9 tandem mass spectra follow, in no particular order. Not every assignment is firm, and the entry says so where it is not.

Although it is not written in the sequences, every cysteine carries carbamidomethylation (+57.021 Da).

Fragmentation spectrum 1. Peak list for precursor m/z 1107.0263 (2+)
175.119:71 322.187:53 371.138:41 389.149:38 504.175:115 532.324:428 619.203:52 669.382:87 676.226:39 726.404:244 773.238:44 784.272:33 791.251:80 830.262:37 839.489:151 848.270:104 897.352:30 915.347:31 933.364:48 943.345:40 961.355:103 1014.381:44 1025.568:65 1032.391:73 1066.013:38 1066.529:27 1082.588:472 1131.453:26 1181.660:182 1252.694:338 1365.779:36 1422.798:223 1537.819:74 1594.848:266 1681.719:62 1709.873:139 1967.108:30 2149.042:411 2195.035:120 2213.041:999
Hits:
- [+43.0058]-AGSMDNGDGIAVGWLGHPIFR, probability 45%
Fragment assignments: y1 at 175.119; y2 at 322.187; y4 at 532.324; y5 at 669.382; b7 at 676.226; y6 at 726.404; b8 at 791.251; b9-18 at 830.262; y7 at 839.489; b10-18 at 943.345; b10 at 961.355; b11-18 at 1014.381; y8 at 1025.568; b11 at 1032.391; y9 at 1082.588; y10 at 1181.660; y11 at 1252.694; y12 at 1365.779; y13 at 1422.798; y14 at 1537.819; y15 at 1594.848; b17 at 1681.719; p at 2213.041

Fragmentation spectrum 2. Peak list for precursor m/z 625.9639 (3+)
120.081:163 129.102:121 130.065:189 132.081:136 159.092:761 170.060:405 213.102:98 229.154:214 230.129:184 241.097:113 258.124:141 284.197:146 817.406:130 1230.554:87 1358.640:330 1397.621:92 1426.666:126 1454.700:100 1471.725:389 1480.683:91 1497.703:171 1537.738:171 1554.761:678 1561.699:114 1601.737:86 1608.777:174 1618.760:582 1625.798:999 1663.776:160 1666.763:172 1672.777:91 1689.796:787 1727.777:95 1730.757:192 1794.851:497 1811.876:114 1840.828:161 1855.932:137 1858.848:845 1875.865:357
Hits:
- WAM[+15.9949]LGAAGFVIPEAFNK, carrying a calcium ion in place of two protons (+37.947 Da) at an undetermined site, probability 30%
Fragment assignments: F immonium at 120.081; y1-18 at 129.102; W immonium at 159.092; a2 at 230.129; b2 at 258.124; y13 at 1358.640; b13 at 1397.621; y14-17 at 1454.700; y14 at 1471.725; y15-64 at 1554.761; y15-17 at 1601.737; y15 at 1618.760; y16-64 at 1625.798; y16-17 at 1672.777; y16 at 1689.796; p at 1875.865

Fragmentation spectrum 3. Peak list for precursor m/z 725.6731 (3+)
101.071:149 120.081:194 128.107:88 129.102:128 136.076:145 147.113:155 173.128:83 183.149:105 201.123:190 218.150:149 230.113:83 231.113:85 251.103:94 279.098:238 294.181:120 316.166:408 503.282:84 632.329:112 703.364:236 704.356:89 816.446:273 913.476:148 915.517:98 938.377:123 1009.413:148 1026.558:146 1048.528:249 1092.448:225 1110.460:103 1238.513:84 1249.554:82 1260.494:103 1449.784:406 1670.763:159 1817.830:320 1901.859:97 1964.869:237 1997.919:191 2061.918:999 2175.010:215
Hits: no peptide assigned

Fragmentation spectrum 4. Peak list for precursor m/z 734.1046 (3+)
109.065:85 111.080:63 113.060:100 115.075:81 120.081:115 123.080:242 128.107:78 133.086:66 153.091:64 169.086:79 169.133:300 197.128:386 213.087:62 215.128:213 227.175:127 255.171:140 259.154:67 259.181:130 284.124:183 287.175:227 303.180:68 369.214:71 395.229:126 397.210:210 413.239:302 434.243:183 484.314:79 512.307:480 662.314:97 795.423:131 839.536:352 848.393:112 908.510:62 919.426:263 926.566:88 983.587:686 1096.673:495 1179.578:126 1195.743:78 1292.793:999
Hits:
- [+42.0106]-IVTGVPDAIPVIGSPLVELLR, probability 90%
Modifications: acetylation on the N-terminus | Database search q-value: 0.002 | Residues the ladder does not order: I1-V2, T3-G4, P6-A8, P15-R21
Fragment assignments: a1 at 128.107; int(VP-28) at 169.133; int(VP) at 197.128; int(PD) at 213.087; a2 at 227.175; b2 at 255.171; int(PDA) at 284.124; b4-18 at 395.229; int(PDAI) at 397.210; b4 at 413.239; a5 at 484.314; b5 at 512.307; b8 at 795.423; y7 at 839.536; b9 at 908.510; y8 at 926.566; y9 at 983.587; y10 at 1096.673; y11 at 1195.743; y12 at 1292.793

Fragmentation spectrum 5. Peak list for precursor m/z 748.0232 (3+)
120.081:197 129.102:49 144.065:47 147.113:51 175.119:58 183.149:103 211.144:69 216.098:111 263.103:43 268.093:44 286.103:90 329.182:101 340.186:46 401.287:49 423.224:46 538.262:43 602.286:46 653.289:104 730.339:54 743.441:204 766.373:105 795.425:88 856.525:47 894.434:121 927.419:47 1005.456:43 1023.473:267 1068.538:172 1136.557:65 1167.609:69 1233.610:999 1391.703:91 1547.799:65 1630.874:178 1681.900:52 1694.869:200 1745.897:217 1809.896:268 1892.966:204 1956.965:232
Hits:
- [+42.0106]-ENFDFRPGMM[+15.9949]SIDLDLKR, probability 20%
- [+42.0106]-ENFDFRPGM[+15.9949]MSIDLDLKR, probability 15%
Localization is not certain.
Fragment assignments, assuming the first: F immonium at 120.081; a1 at 144.065; y1 at 175.119; b2-18 at 268.093; b2 at 286.103; y12 at 1391.703; y13 at 1547.799; y14-64 at 1630.874; y14 at 1694.869; y15-64 at 1745.897; y15 at 1809.896; y16-64 at 1892.966; y16 at 1956.965

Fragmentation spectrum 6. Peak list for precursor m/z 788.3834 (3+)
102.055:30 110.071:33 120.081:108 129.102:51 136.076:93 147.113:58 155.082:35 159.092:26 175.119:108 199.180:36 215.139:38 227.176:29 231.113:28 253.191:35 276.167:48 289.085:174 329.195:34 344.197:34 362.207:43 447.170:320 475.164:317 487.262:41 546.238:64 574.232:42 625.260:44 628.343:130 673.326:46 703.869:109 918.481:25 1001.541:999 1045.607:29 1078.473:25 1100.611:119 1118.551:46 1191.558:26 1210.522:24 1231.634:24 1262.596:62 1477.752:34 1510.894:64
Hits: unknown

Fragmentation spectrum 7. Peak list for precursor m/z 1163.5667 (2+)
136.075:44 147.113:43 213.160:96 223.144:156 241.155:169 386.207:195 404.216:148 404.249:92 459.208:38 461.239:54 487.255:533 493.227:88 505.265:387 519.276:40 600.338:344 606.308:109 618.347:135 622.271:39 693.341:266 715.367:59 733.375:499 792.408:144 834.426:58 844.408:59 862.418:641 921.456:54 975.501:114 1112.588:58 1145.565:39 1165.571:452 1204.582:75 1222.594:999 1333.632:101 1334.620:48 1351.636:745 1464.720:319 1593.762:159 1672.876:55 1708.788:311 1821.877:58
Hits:
- [+26.0157]-LTYTLDEIEGPFEVSSDGTVK, probability 90%
Modifications: an acetaldehyde adduct on the N-terminus | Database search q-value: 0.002 | Residues the ladder does not order: L1-T2, P11-F12, G18-V20
Fragment assignments: Y immonium at 136.075; y1 at 147.113; a2 at 213.160; b2-18 at 223.144; b2 at 241.155; b3-18 at 386.207; b3 at 404.216; y4 at 404.249; int(TLDE) at 459.208; b4-18 at 487.255; int(YTLD) at 493.227; b4 at 505.265; y5 at 519.276; b5-18 at 600.338; y6 at 606.308; b5 at 618.347; y7 at 693.341; b6-18 at 715.367; b6 at 733.375; y8 at 792.408; a7 at 834.426; b7-18 at 844.408; b7 at 862.418; y9 at 921.456; b8 at 975.501; y11 at 1165.571; y12-18 at 1204.582; y12 at 1222.594; y13-18 at 1333.632; y13-17 at 1334.620; y13 at 1351.636; y14 at 1464.720; y15 at 1593.762; y16 at 1708.788; y17 at 1821.877

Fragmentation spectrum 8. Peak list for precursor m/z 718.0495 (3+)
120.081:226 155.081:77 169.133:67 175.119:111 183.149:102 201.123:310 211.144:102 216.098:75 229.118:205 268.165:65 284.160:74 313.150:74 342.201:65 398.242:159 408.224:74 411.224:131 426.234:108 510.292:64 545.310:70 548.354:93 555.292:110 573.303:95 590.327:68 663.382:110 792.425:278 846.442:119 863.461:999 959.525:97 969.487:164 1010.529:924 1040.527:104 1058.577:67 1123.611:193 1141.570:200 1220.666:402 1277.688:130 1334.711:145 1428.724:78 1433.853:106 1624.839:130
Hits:
- SAGFQALIQFQLQQSAVSAR as its M+2 isotope, probability 65%
Fragment assignments: F immonium at 120.081; y1 at 175.119; b3 at 216.098; y6-17 at 573.303; y6 at 590.327; y8 at 846.442; y9 at 959.525

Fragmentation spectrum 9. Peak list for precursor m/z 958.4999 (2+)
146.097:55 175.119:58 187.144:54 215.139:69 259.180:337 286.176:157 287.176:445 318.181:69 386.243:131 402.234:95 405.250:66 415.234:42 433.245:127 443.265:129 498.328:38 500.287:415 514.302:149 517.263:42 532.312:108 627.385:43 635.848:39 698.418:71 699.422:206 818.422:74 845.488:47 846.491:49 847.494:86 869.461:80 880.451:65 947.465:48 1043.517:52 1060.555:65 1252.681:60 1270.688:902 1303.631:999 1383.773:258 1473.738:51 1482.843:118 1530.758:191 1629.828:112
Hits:
- [+26.0157]-IFVGGLPYYFTESQIR, probability 90%
Modifications: an acetaldehyde adduct on the N-terminus | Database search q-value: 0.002 | Residues the ladder does not order: I1-F2, P7-Y8, F10-I15
Fragment assignments: y1 at 175.119; a2 at 259.180; b2 at 287.176; b3 at 386.243; b4 at 443.265; b5 at 500.287; y7 at 880.451; y8 at 1043.517; y10 at 1303.631; y12 at 1473.738; y13 at 1530.758; y14 at 1629.828

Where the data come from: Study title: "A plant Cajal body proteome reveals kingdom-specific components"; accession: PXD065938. The sample derives from Nicotiana benthamiana. The protein sample was treated with trypsin for digestion. Fragments with a clear isotope pattern were recalculated as singly charged ions.